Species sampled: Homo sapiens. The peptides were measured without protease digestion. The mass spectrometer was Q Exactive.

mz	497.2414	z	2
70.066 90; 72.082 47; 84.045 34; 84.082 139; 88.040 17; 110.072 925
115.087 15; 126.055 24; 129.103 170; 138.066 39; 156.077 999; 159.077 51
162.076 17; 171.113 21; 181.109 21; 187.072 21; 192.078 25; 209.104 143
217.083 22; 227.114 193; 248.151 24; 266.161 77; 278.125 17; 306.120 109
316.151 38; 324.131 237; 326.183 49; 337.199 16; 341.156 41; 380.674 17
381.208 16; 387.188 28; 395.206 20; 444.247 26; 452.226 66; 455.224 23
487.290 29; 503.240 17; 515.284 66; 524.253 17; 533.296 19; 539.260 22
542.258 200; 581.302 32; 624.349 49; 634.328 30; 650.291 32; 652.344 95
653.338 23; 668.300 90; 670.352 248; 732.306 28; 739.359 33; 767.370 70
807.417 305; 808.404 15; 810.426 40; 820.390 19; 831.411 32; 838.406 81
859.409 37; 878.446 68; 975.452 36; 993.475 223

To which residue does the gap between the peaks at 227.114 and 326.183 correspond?
The spacing of 99.069 matches valine (V), whose residue mass is 99.068.

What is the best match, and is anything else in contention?
DAHKSEVAH - 0.99

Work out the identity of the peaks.
y1 +H 156.077 | y2 +A 227.114 | y3 +V 326.183 | y4 +E 455.224 | y5 +S 542.258 | y6 +K 670.352 | y7 +H 807.417 | y8 +A 878.446 | b2 +DA 187.072 | b3 +H 324.131 | b4 +K 452.226 | b5 +S 539.260 | b6 +E 668.300 | b7 +V 767.370 | b8 +A 838.406 | y1-H2O 138.066 | y2-H2O 209.104 | y5-H2O 524.253 | y6-H2O 652.344 | y7-H2O++ 395.206 | b3-H2O 306.120 | b6-H2O 650.291 | b8-H2O 820.390 | a1 88.040 | a2 159.077 | parent 993.475 | internal VA 171.113 | internal SE 217.083 | internal HK 266.161 | internal SEV 316.151 | internal AHK 337.199 | internal SEVA 387.188 | internal KSEV 444.247 | imm V 72.082 | imm E-H2O 84.045 | imm K-NH3 84.082 | imm H 110.072

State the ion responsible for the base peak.
mz=156.077; ion=y1; description=the last residue (H), charge 1+